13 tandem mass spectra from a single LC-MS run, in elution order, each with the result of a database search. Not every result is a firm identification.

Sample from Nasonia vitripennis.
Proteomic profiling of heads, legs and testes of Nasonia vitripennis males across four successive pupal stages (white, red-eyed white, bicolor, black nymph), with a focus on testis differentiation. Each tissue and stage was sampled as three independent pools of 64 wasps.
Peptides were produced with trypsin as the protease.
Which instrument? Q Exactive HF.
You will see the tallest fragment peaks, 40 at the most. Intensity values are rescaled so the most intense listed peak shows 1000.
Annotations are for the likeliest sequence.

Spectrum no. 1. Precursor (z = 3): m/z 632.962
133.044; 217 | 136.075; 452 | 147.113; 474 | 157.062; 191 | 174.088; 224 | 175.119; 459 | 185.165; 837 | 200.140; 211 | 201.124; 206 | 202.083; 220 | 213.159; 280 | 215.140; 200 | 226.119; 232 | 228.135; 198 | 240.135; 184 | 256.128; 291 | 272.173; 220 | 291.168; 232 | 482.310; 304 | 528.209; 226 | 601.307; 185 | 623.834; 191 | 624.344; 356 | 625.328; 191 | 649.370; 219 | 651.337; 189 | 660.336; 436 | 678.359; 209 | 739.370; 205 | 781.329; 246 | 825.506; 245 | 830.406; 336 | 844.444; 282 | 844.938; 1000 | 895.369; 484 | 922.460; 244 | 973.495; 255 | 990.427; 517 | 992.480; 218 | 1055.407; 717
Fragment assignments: y1 147.11, a2 174.09, b2 202.08, y11-H2O²⁺ 651.34, y11²⁺ 660.34, y7 922.46
Proposed peptides:
* NSFNDPATQAEW(diox)TQKK 35%
* something unlisted 65%

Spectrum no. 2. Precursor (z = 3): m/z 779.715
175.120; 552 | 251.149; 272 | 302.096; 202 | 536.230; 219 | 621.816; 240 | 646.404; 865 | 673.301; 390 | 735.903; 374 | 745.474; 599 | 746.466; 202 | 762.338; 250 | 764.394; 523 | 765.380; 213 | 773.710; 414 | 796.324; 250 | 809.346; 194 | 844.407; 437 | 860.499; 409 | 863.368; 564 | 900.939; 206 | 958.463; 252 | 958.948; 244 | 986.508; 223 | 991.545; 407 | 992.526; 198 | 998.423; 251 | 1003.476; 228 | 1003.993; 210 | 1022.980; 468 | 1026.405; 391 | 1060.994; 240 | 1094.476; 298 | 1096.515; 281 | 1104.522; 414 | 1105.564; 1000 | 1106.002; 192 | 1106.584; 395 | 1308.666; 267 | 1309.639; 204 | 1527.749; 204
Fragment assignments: y1 175.12, b4 536.23, y10²⁺ 621.82, y5 646.40, b11²⁺ 673.30, y6 745.47, y13²⁺ 764.39, prec-NH3³⁺ 773.71, b13²⁺ 796.32, b6 809.35, y14²⁺ 844.41, y7 860.50, y15²⁺ 900.94, y16²⁺ 958.46, y8 991.55, y17²⁺ 1022.98, b9 1094.48, y18²⁺ 1104.52, y9 1105.56, y13 1527.75
Proposed peptides:
* KYEDIC(cam)PSTHNMDVPFVKR at M+1 99%
Modifications: carbamidomethylation on C6; Calculated monoisotopic mass: 2335.1089 Da

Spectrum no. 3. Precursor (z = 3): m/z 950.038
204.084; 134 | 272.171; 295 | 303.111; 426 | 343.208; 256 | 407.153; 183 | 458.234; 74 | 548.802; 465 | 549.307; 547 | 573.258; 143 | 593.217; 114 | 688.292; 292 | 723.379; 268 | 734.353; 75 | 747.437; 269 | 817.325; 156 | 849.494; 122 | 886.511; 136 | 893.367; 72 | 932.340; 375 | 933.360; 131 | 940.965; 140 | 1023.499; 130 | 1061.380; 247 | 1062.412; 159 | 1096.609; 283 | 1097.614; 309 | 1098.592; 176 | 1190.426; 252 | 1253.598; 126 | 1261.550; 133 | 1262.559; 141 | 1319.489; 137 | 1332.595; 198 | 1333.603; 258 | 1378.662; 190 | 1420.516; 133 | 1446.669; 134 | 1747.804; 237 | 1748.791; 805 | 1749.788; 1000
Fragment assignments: y2 272.17, y3 343.21, y4 458.23, y5 573.26, y6 688.29, y7 817.33, y19-H2O²⁺ 1062.41, y10 1190.43, y11 1319.49, y12 1420.52
Proposed peptides:
* FIDSDGAYGEGADETEEEDEDDDAPR at M+1 90%
Modifications: none; Calculated monoisotopic mass: 2846.0798 Da

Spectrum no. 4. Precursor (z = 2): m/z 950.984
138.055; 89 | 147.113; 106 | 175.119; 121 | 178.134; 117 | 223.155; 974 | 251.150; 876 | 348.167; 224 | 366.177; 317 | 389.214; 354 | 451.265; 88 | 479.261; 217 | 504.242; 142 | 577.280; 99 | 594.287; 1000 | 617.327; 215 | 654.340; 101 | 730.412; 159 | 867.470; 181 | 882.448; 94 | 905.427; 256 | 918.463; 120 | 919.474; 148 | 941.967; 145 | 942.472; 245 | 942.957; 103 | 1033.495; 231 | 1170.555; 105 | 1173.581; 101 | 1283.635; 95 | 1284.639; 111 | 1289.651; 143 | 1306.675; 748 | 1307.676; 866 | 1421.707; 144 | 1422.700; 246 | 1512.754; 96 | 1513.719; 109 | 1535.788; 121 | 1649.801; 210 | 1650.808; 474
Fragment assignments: y1 147.11, a2 223.16, b2 251.15, b3-H2O 348.17, b3 366.18, y4 389.21, a4 451.27, b4 479.26, y5 504.24, b5 594.29, y6 617.33, y7 730.41, y8 867.47, prec-NH3²⁺ 941.97, prec-NH3²⁺ iso1 942.47, b9 1033.50, b10 1170.56, b11 1283.64, b11 iso1 1284.64, y12-NH3 1289.65, y12 1306.68, y12 iso1 1307.68, y13 1421.71, y13 iso1 1422.70, y15 1649.80, y15 iso1 1650.81
Proposed peptides:
* HIDIDPENVHILDGNAK at M+1 99%
Modifications: none; Calculated monoisotopic mass: 1898.9486 Da

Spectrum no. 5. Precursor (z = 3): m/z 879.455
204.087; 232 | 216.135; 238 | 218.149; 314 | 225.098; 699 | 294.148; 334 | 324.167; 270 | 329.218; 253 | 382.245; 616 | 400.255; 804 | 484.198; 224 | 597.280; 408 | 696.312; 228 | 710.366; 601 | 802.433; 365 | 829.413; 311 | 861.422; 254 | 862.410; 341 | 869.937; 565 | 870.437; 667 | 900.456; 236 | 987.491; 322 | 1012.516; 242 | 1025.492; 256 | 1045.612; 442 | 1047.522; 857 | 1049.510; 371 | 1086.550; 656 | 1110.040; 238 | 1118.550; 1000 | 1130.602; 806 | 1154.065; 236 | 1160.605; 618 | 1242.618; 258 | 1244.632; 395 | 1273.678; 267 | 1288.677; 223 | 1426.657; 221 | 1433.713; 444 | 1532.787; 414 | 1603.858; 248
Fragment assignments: y2 294.15, b3 329.22, b4-H2O 382.25, b4 400.26, y19²⁺ 1012.52, y21-CH4SO²⁺ 1086.55, y21-NH3²⁺ 1110.04, y21²⁺ 1118.55, y22²⁺ 1154.07
Proposed peptides:
* ISKAPDGNGGLYTALKNEGIINDM(ox)K at M+1 60%
* something unlisted 40%

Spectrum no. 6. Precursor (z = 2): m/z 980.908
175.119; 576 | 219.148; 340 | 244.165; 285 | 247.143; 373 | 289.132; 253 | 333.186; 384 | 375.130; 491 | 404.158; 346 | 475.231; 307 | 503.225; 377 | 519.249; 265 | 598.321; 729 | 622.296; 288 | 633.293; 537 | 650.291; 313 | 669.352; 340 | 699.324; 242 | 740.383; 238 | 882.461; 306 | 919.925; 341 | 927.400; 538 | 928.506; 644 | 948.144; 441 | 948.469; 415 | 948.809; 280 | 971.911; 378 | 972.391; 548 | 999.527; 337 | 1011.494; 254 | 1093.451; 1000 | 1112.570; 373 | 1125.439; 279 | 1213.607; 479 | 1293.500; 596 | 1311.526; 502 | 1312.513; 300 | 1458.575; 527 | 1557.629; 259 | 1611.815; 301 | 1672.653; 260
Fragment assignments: y1 175.12, int(VF-CO) 219.15, int(VF) 247.14, b2 289.13, y3 333.19, int(C(cam)DV) 375.13, b3 404.16, a4 475.23, b4 503.23, y5 519.25, a5 622.30, y6 633.29, b5 650.29, prec-H2O²⁺ 971.91, prec-NH3²⁺ 972.39, y9 1093.45, y10-H2O 1293.50, y10 1311.53, y11 1458.58, y12 1557.63, y13 1672.65
Proposed peptides:
* KC(cam)DVFW(diox)NC(cam)WNGEASR 65%
* KC(cam)DVFWNC(cam)W(diox)NGEASR 25%

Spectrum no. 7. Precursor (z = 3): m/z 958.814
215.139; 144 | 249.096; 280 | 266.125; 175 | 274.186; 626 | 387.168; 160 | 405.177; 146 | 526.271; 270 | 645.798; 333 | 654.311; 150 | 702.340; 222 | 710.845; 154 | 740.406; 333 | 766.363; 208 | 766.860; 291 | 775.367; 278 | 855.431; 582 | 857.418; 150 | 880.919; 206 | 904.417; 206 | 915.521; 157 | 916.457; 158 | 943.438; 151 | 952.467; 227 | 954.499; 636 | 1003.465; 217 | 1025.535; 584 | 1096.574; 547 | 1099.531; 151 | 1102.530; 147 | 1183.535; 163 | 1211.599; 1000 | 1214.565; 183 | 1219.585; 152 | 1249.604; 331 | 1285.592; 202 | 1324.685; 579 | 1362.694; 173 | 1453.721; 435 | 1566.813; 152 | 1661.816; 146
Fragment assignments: int(TI) 215.14, b2-NH3 249.10, b2 266.13, y2 274.19, int(WEA) 387.17, y4 526.27, b12-NH3²⁺ 645.80, b12²⁺ 654.31, b13-NH3²⁺ 702.34, b13²⁺ 710.85, y6 740.41, b14-H2O²⁺ 766.36, b14-NH3²⁺ 766.86, b14²⁺ 775.37, y7 855.43, b16-NH3²⁺ 880.92, b9-NH3 904.42, prec-H2O³⁺ 952.47, y8 954.50, y9 1025.54, y10 1096.57, y11 1211.60, y22²⁺ 1219.59, y12 1324.69, y13 1453.72, y14 1566.81
Proposed peptides:
* QHGLAGKNDWEALEIDAAVDTIHDVR at M+1 99%
Modifications: none; Calculated monoisotopic mass: 2872.4104 Da

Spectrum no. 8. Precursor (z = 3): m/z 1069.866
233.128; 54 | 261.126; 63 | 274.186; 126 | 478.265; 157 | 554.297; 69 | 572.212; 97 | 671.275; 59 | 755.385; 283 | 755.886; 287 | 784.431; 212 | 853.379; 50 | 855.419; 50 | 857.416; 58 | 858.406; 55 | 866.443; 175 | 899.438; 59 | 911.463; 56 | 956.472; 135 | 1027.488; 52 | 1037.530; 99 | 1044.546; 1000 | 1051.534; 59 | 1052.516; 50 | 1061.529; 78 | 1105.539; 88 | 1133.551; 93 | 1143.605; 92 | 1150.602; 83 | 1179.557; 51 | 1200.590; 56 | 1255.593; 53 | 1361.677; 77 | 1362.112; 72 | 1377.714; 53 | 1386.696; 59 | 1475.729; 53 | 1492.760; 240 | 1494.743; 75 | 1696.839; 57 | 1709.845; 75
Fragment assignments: y2 274.19, int(PAC(cam)NE) 572.21, int(PAC(cam)NEV) 671.28, y7 784.43, b9 1037.53, y9 1044.55, y10 1143.61, b10 1150.60, y12 1386.70, b13-NH3 1475.73, b13 1492.76
Proposed peptides:
* LYDTGKPYVINLDPAC(cam)NEVPYPANIDVR at M+1 85%
* something unlisted 15%
Modifications: carbamidomethylation on C16; Calculated monoisotopic mass: 3205.5754 Da

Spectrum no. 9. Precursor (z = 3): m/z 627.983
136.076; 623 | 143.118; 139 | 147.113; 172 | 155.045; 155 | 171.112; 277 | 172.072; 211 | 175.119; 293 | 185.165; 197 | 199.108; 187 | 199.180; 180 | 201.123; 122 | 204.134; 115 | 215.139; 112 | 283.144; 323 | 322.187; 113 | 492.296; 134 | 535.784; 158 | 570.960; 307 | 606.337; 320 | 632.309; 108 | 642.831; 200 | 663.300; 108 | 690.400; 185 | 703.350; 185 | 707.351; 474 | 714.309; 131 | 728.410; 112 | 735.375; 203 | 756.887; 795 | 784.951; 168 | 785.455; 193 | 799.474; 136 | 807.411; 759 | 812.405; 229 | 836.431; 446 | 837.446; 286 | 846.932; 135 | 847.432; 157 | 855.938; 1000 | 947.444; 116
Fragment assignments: int(GL-CO) 143.12, b2-NH3 155.05, int(GL) 171.11, b2 172.07, y1 175.12, int(PT) 199.11, int(TV) 201.12, y2 322.19, y4 492.30, y15³⁺ 570.96, y5 606.34, y11²⁺ 642.83, int(PTVEVD(na)) 663.30, y12²⁺ 707.35, y6 735.38, y13²⁺ 756.89, y14²⁺ 807.41, y7 836.43, y15-H2O²⁺ 846.93, y15-H2O²⁺ iso1 847.43, y15²⁺ 855.94, b9 947.44
Proposed peptides:
* GNPTVEVDLVTENGLFR, carrying a sodium ion in place of a proton (+21.982 Da) at an undetermined site 90%

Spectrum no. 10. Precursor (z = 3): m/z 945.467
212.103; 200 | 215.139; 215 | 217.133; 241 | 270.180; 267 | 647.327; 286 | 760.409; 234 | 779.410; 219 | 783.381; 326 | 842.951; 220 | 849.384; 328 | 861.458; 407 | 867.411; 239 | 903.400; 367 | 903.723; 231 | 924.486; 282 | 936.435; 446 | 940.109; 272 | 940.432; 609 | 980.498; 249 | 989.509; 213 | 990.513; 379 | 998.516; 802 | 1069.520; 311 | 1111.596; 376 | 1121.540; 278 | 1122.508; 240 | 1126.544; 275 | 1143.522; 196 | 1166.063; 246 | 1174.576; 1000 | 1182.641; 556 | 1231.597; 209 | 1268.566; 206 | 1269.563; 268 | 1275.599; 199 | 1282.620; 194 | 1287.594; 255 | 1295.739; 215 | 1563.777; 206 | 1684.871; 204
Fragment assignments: int(NP) 212.10, int(LT) 215.14, b3 270.18, y5 647.33, y6 760.41, y15²⁺ 842.95, y7 861.46, y16²⁺ 924.49, y8-H2O 980.50, y8 998.52, y9 1111.60, y20-NH3²⁺ 1166.06, y20²⁺ 1174.58, y10 1182.64, y21²⁺ 1231.60, y11 1295.74, y15 1684.87
Proposed peptides:
* GVLTNPNC(cam)EYGANFIAIHTLAQWSR at M+2 65%
* GVLTN(deam)PNC(cam)EYGANFIAIHTLAQWSR at M+1 25%

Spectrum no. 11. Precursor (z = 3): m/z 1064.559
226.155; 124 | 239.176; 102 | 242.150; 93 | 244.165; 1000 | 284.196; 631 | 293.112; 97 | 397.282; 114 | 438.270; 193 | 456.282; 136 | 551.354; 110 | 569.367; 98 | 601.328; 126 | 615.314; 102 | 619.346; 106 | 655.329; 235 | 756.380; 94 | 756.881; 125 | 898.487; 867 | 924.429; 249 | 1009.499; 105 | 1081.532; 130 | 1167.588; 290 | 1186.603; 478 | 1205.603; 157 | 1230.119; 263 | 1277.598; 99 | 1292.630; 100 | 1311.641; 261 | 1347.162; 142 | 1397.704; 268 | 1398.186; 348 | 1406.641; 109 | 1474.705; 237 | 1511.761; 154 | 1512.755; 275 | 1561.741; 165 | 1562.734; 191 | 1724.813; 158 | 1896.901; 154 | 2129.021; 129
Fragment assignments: y2-H2O 226.16, y2 244.17, b3 284.20, b4 397.28, b6-H2O 551.35, b6 569.37, y5 601.33, int(PSLLED) 655.33, y8 898.49, y18²⁺ 1009.50, y20²⁺ 1081.53, y11 1167.59, y22²⁺ 1186.60, y23²⁺ 1230.12, y24²⁺ 1311.64, y25²⁺ 1347.16, y26²⁺ 1397.70
Proposed peptides:
* GILITAYSPLGSPDRPWAQPGDPSLLEDPK at M+1 90%
Modifications: none; Calculated monoisotopic mass: 3189.6346 Da

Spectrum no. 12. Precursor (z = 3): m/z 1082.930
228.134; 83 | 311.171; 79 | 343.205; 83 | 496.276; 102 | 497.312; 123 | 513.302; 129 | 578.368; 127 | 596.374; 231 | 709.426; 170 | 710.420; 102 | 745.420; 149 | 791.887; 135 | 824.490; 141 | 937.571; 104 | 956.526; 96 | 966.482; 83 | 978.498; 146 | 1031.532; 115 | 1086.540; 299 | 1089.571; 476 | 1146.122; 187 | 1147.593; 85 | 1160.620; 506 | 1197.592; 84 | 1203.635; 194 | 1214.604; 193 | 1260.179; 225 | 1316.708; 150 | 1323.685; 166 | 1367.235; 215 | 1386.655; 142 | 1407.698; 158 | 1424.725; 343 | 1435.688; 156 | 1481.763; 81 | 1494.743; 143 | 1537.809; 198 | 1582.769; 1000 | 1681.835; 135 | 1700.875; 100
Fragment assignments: int(NL) 228.13, b5-NH3 496.28, b5 513.30, int(PGITKV) 596.37, b7-H2O 709.43, y6 745.42, y14²⁺ 791.89, y9 1086.54, y20²⁺ 1089.57, y21²⁺ 1146.12, y22²⁺ 1203.64, y10 1214.60, y23²⁺ 1260.18, y24²⁺ 1316.71, y25²⁺ 1367.24, y12 1386.66, y14 1582.77, y15 1681.84
Proposed peptides:
* SVVNLTLIDLPGITKVPVGDQPEDIESQIR at M+1 90%
Modifications: none; Calculated monoisotopic mass: 3244.7555 Da

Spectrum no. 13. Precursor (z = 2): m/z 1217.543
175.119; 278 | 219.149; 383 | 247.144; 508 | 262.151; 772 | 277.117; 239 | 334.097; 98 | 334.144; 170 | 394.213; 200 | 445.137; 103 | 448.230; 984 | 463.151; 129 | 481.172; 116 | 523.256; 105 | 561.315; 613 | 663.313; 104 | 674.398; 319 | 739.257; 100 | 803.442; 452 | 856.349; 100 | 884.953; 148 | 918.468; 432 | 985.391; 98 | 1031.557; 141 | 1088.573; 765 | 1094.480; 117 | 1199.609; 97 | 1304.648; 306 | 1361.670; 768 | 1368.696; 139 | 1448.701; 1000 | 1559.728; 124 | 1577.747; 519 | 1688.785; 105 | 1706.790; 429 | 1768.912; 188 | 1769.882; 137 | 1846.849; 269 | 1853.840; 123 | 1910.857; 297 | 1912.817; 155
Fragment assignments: y1 175.12, a2 219.15, b2 247.14, y2 262.15, int(FE) 277.12, b3 394.21, y3 448.23, int(EGM(ox)E) 463.15, int(FEGM(ox)) 481.17, b4 523.26, y4 561.32, b6-CH4SO 663.31, y5 674.40, y6 803.44, b7 856.35, y7 918.47, b8 985.39, y8 1031.56, y9 1088.57, y10-H2O 1199.61, y11 1304.65, y12 1361.67, y13 1448.70, y14-H2O 1559.73, y14 1577.75, y15-H2O 1688.79, y15 1706.79, y17-CH4SO 1846.85, y17 1910.86
Proposed peptides:
* FVFEGM(ox)EESGSEGLDELLWSR at M+1 99%
Modifications: oxidation on M6; Calculated monoisotopic mass: 2432.0842 Da